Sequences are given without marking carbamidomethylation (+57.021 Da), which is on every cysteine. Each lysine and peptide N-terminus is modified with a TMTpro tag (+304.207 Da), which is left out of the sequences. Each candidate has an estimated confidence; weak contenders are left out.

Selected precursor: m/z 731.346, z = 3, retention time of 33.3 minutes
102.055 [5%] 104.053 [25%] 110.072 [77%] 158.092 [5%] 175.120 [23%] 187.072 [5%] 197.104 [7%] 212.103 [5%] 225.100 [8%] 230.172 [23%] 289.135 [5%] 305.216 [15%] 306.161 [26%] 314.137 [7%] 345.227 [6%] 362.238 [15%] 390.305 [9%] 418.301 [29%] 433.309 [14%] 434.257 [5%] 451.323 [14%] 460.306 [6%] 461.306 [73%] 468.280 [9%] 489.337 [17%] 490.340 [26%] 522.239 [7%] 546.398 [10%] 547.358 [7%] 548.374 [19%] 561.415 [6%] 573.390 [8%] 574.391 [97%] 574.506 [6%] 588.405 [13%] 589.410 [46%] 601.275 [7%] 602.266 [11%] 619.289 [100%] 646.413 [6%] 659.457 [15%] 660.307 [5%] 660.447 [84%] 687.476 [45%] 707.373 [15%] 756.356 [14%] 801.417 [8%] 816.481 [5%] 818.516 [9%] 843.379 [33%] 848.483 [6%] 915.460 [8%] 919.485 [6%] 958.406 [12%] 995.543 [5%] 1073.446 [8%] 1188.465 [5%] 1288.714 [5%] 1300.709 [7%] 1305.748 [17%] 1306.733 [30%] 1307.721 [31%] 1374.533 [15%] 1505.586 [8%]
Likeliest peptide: GVIIMGEDDDSHPSEMR (prob. 0.90)
Elemental formula: C84[13C]7H147N23[15N]2O33S2; Theoretical neutral mass: 2191.0210 Da; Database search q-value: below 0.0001; Organism: Mus musculus
Assigned peaks:
- 102.055: immonium E
- 104.053: immonium M
- 110.072: immonium H
- 158.092: y1-NH3
- 175.120: y1
- 187.072: internal-GE
- 197.104: internal-SH-CO
- 225.100: internal-SH
- 289.135: y2-NH3
- 305.216: whole tag
- 306.161: y2
- 314.137: internal-PSE
- 362.238: b1
- 433.309: a2
- 461.306: b2
- 522.239: y4
- 546.398: a3
- 574.391: b3
- 601.275: y5-H2O
- 602.266: y5-NH3
- 619.289: y5
- 687.476: b4
- 756.356: y6
- 818.516: b5
- 843.379: y7
- 958.406: y8
- 1073.446: y9
- 1188.465: y10
- 1374.533: y12

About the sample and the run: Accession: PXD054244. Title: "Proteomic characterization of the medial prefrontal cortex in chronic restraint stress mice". Sample origin: Mus musculus. Recorded for this sample: material: medial prefrontal cortex. Protein digestion was performed with trypsin. Measured on Orbitrap Fusion Lumos.